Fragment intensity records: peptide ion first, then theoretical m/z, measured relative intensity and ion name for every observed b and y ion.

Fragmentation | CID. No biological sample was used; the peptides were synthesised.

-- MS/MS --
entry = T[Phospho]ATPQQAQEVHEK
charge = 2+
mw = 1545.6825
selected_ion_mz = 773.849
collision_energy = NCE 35
253.058 = 10 = b2
276.155 = 20 = y2
354.106 = 30 = b3
413.214 = 80 = y3
512.283 = 60 = y4
597.299 = 1000 = y10^2
641.325 = 60 = y5
647.823 = 250 = y11^2
683.341 = 100 = y12^2
707.276 = 190 = b6
840.421 = 50 = y7
968.480 = 30 = y8
1096.538 = 10 = y9
1193.591 = 160 = y10
1271.542 = 20 = b11

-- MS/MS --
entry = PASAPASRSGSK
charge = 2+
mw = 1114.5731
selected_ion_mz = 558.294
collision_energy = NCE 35
169.097 = 40 = b2
234.145 = 10 = y2
256.129 = 170 = b3
291.166 = 20 = y3
327.166 = 190 = b4
378.198 = 50 = y4
395.214 = 150 = y8^2
424.219 = 20 = b5
430.733 = 40 = y9^2
474.249 = 270 = y10^2
485.241 = 50 = b11^2
495.256 = 10 = b6
509.767 = 120 = y11^2
534.299 = 40 = y5
621.331 = 50 = y6
692.369 = 40 = y7
738.389 = 20 = b8
789.421 = 1000 = y8
860.458 = 90 = y9
882.443 = 20 = b10
947.490 = 150 = y10
969.475 = 10 = b11
1018.528 = 20 = y11

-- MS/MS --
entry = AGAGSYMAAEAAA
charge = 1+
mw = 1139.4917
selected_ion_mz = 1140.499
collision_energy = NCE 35
507.220 = 10 = b6
634.286 = 50 = y7
638.260 = 40 = b7
709.297 = 120 = b8
780.334 = 140 = b9
797.350 = 20 = y8
909.377 = 330 = b10
941.403 = 10 = y10
980.414 = 550 = b11
1012.440 = 20 = y11
1051.451 = 1000 = b12
1069.462 = 50 = y12